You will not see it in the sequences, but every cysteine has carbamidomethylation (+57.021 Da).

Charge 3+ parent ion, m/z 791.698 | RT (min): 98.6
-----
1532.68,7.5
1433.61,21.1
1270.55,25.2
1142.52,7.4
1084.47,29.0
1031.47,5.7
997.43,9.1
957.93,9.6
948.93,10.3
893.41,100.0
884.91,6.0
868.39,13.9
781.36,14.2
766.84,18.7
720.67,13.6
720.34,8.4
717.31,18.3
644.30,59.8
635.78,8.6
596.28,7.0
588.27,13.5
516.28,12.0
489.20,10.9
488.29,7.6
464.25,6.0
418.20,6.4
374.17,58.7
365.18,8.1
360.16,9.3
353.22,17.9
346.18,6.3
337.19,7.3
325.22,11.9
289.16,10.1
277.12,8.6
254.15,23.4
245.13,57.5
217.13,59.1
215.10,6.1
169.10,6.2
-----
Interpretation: VDPFEPGVVYWSESHPEEGGR (firm, 99%)
Mods: none
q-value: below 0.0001
Species: Nematostella vectensis
Peak annotations:
215.10 → b2
217.13 → int. PF-CO
245.13 → int. PF
254.15 → int. PGV
277.12 → int. FE
289.16 → y3
353.22 → int. PGVV
360.16 → int. DPF
374.17 → int. PFE
418.20 → y4
489.20 → int. DPFE
516.28 → int. PGVVY
588.27 → b5
635.78 → y11(2+)
644.30 → y6
717.31 → y12(2+)
720.34 → y19(3+)
720.67 → y19(3+) 13C
766.84 → y13(2+)
781.36 → y7
868.39 → y8
884.91 → y16-NH3(2+)
893.41 → y16(2+)
948.93 → y17-H2O(2+)
957.93 → y17(2+)
997.43 → y9
1031.47 → y18(2+)
1084.47 → y10
1270.55 → y11
1433.61 → y12
1532.68 → y13

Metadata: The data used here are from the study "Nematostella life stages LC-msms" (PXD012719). Organism(s): Nematostella vectensis. Enzyme: trypsin. Spectra from Q Exactive, fragmentation method HCD.